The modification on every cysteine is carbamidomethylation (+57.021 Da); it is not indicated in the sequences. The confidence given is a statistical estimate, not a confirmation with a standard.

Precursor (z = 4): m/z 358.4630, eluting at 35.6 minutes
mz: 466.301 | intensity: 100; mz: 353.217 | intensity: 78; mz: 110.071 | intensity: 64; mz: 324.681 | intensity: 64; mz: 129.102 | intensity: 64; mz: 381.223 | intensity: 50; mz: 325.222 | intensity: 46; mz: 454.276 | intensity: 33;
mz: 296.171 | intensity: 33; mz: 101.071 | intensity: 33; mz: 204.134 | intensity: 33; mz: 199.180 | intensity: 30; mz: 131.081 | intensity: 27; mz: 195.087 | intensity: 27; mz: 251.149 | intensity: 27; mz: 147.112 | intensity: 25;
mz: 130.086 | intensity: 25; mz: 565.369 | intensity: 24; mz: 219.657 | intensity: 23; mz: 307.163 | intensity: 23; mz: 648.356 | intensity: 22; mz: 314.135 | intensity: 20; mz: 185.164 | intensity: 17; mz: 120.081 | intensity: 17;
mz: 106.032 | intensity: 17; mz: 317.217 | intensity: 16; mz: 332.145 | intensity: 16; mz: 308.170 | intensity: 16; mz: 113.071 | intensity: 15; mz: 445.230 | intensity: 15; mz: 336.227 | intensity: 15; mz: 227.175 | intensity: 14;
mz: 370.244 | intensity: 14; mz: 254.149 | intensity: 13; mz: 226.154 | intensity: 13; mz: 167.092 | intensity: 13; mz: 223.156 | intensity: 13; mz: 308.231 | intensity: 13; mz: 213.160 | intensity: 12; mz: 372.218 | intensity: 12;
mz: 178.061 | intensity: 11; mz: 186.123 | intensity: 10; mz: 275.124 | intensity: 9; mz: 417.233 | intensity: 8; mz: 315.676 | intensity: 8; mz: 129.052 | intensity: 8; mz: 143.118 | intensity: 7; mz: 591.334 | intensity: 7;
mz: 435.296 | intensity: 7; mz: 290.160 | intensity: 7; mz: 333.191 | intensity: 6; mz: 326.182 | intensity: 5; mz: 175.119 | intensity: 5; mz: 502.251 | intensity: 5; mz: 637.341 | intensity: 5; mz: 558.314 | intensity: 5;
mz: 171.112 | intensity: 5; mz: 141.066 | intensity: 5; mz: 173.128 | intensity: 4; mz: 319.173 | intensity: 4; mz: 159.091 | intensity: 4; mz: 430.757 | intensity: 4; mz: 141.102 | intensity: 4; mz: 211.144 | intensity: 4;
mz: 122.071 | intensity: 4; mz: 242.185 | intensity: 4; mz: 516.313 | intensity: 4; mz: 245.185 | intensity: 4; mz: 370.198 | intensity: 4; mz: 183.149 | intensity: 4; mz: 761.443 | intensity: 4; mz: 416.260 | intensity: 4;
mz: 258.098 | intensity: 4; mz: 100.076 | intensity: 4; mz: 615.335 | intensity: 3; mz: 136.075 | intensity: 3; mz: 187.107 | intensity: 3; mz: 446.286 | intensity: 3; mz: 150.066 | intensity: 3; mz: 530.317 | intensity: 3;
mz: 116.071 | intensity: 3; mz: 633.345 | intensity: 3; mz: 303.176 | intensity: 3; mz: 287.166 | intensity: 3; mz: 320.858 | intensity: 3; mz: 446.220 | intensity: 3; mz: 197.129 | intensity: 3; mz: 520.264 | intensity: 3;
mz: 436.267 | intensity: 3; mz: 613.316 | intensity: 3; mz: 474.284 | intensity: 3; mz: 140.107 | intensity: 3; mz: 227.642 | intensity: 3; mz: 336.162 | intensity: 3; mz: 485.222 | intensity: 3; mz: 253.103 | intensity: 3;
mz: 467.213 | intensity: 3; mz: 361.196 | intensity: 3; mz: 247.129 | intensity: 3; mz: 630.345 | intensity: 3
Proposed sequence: NMIVIVLGHHLGK
Probability correct: 0.99
PTMs: none
Formula: C65H111N19O15S
Explained intensity: 37%
Cleavages seen: 8 of 12
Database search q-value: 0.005
Observed mass: 1429.823 Da
Specificity: one end was not made by the enzyme
Stretches of unproven order: N1-I5
Marked peaks: 147.112: y1 | 204.134: y2 | 317.217: y3 | 454.276: y4 | 227.642: y4^2 | 591.334: y5 | 296.171: y5^2 | 648.356: y6 | 324.681: y6^2 | 761.443: y7 | 381.223: y7^2 | 430.757: y8^2 | 129.102: y1-H2O | 130.086: y1-NH3 | 186.123: y2-H2O | 187.107: y2-NH3 | 436.267: y4-H2O | 308.170: internal LGH | 332.145: internal GHH | 445.230: internal LGHH | 110.071: imm. H

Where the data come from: Runs compare knockout and wild-type samples across two acquisition batches. The later batch pairs liver and lung samples from individual knockout and wild-type animals; the earlier batch splits samples into H and L groups. Experimental condition: material: lung. Enzyme: trypsin. Acquired with HCD fragmentation.